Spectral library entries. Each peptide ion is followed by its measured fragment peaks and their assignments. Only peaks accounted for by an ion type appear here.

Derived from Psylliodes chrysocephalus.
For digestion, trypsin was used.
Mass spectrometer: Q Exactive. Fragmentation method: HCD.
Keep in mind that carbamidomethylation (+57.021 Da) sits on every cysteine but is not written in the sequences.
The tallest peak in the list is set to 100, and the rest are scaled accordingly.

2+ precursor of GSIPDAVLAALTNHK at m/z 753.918
mz 110.072 rel 3 annotation imm H | mz 129.103 rel 6 annotation y1-H2O | mz 130.087 rel 3 annotation y1-NH3 | mz 143.118 rel 9 annotation internal AV-CO |
mz 147.113 rel 6 annotation y1 | mz 171.114 rel 2 annotation internal AV | mz 173.129 rel 3 annotation internal SI-CO | mz 185.092 rel 3 annotation internal PD-CO |
mz 197.129 rel 2 annotation internal LT-H2O | mz 201.124 rel 4 annotation internal SI | mz 213.087 rel 17 annotation internal PD | mz 215.139 rel 3 annotation internal LT |
mz 240.134 rel 20 annotation b3-H2O | mz 258.145 rel 2 annotation b3 | mz 266.162 rel 4 annotation y2-H2O | mz 284.124 rel 35 annotation internal PDA |
mz 284.171 rel 10 annotation y2 | mz 327.202 rel 2 annotation a4 | mz 337.187 rel 3 annotation b4-H2O | mz 355.199 rel 15 annotation b4 |
mz 383.191 rel 30 annotation internal PDAV | mz 397.210 rel 2 annotation internal IPDA | mz 398.217 rel 8 annotation y3 | mz 482.236 rel 3 annotation y4-NH3 |
mz 496.273 rel 13 annotation internal PDAVL | mz 499.263 rel 15 annotation y4 | mz 519.309 rel 6 annotation y10++ | mz 567.315 rel 7 annotation internal PDAVLA |
mz 612.346 rel 14 annotation y5 | mz 616.342 rel 7 annotation y12-H2O++ | mz 616.841 rel 7 annotation y12-NH3++ | mz 622.320 rel 7 annotation b7-H2O |
mz 625.349 rel 100 annotation y12++ | mz 666.352 rel 2 annotation y6-NH3 | mz 681.895 rel 6 annotation y13++ | mz 683.386 rel 23 annotation y6 |
mz 736.408 rel 10 annotation y7-H2O | mz 737.393 rel 11 annotation y7-NH3 | mz 850.483 rel 4 annotation y8-NH3 | mz 867.505 rel 48 annotation y8 |
mz 966.573 rel 17 annotation y9 | mz 1037.608 rel 8 annotation y10 | mz 1152.643 rel 7 annotation y11 | mz 1231.682 rel 2 annotation y12-H2O |
mz 1249.689 rel 49 annotation y12
Confidence: very strong, 99%

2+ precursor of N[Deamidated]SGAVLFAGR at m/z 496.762
mz 72.081 rel 100 annotation imm V | mz 86.097 rel 35 annotation imm L/I | mz 120.081 rel 16 annotation imm F | mz 129.066 rel 12 annotation internal GA |
mz 145.060 rel 3 annotation internal SG | mz 175.071 rel 25 annotation a2 | mz 175.118 rel 11 annotation y1 | mz 185.056 rel 11 annotation b2-H2O |
mz 185.164 rel 3 annotation internal VL-CO | mz 203.066 rel 14 annotation b2 | mz 213.159 rel 3 annotation internal VL | mz 216.097 rel 6 annotation internal SGA |
mz 228.134 rel 62 annotation internal GAV | mz 232.140 rel 6 annotation y2 | mz 242.077 rel 34 annotation b3-H2O | mz 260.087 rel 25 annotation b3 |
mz 286.149 rel 3 annotation y3-NH3 | mz 303.129 rel 21 annotation a4 | mz 303.177 rel 18 annotation y3 | mz 313.115 rel 15 annotation b4-H2O |
mz 331.124 rel 37 annotation b4 | mz 402.199 rel 9 annotation a5 | mz 430.192 rel 10 annotation b5 | mz 450.246 rel 58 annotation y4 |
mz 563.329 rel 90 annotation y5 | mz 662.399 rel 51 annotation y6 | mz 733.440 rel 12 annotation y7 | mz 790.458 rel 23 annotation y8
Confidence: very strong, 99%